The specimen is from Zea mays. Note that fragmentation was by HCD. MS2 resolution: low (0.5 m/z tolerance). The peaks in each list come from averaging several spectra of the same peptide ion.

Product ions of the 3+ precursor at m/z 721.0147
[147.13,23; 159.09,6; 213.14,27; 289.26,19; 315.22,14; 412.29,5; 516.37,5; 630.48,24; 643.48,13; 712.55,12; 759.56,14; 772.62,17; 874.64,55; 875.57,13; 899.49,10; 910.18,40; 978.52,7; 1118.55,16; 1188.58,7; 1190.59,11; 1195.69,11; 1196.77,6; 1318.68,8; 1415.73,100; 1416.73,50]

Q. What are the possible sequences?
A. DNIAFGKPEADEDEIVEAAK
Conf.: very strong, 99%

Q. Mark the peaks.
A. y1 147.13; b2-NH3 213.14; y3 289.26; a3 315.22; y6 630.48; y7 759.56; y14++ 772.62; y16++ or y8 874.64; y17++ 910.18; y10 1118.55; y12 1318.68; y13 1415.73; y13 isotope 1416.73

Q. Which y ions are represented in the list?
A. y1, y3, y6, y7, y10, y12, y13, y14 and y17.

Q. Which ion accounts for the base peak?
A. Peak at m/z 1415.73, assigned y13: the last 13 residues (PEADEDEIVEAAK), charge 1+.

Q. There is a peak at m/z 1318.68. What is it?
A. Assignment for m/z 1318.68: y12, i.e. the last 12 residues (EADEDEIVEAAK), charge 1+.